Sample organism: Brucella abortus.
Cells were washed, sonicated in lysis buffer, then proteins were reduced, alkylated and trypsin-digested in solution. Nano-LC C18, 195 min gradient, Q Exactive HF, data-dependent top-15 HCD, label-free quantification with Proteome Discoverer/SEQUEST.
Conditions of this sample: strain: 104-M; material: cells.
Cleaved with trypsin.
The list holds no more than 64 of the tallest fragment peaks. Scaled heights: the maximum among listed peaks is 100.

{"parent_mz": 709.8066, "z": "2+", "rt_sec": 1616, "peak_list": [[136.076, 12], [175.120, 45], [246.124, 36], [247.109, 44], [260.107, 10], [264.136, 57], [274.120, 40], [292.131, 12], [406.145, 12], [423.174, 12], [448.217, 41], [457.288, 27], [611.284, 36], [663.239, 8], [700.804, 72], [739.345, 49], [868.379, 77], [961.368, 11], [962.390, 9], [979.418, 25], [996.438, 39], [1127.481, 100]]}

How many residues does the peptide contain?
Its length is 11 residues.

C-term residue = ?
R, arginine.

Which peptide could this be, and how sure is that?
{"QYMQEQYSADR": "high"}

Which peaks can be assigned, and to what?
175.12 -> y1 | 448.22 -> y4 | 611.28 -> y5 | 739.35 -> y6 | 868.38 -> y7 | 996.44 -> y8 | 1127.48 -> y9 | 292.13 -> b2 | 423.17 -> b3 | 979.42 -> y8-NH3 | 274.12 -> b2-H2O | 406.15 -> b3-NH3 | 663.24 -> b5-NH3 | 264.14 -> a2 | 700.80 -> precursor-H2O^2+ | 260.11 -> int. MQ | 136.08 -> imm(Y)

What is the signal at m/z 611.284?
The peak at m/z 611.284 is y5: the last 5 residues (YSADR), charge 1+.

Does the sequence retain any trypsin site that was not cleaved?
No.

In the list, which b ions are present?
b2 and b3.